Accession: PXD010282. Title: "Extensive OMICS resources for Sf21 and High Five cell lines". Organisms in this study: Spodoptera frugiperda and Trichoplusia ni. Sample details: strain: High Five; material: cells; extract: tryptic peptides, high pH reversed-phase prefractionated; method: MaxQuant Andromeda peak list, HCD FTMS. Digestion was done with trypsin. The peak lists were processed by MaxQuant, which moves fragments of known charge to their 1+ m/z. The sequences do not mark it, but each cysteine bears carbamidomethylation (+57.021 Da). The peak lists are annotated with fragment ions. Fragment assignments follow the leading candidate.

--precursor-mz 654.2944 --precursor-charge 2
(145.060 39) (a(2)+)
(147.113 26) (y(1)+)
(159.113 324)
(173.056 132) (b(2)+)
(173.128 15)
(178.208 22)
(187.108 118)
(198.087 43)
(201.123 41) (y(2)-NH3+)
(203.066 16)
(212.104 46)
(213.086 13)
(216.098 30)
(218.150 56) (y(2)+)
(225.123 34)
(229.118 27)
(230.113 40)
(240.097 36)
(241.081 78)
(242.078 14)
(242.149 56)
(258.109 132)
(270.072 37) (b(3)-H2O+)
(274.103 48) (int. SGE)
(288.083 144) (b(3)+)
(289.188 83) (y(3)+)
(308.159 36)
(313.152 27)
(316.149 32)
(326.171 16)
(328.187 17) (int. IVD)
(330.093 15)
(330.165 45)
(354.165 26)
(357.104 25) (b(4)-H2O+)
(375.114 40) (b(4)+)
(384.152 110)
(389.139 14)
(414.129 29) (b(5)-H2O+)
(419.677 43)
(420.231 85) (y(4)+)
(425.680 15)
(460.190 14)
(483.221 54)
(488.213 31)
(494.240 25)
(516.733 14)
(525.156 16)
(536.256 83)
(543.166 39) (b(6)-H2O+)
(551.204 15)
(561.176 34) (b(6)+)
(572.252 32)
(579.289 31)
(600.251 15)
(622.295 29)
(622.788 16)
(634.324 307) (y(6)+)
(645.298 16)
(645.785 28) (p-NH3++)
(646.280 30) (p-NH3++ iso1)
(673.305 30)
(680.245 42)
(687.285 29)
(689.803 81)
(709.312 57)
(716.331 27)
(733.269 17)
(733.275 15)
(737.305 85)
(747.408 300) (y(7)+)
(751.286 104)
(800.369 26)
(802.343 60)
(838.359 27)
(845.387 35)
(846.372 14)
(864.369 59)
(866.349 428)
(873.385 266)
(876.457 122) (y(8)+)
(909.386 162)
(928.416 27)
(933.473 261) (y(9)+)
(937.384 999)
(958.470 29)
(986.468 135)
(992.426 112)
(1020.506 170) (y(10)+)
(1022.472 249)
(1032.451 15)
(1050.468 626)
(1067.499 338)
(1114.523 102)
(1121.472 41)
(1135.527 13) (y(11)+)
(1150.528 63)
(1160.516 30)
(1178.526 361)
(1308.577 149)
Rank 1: DGDSGEIVDMAAK - 99%
Mods: none
Molecular formula: C52H86N14O23S
Intensity explained: 24%
Backbone bonds with an ion: 10 of 12
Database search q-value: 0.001
Protein: T-complex protein 1 subunit gamma (LOC113503333, A0A7E5WJN2)
Protein positions: 477-489
Observed mass: 1306.574 Da
Specificity: one end was not made by the enzyme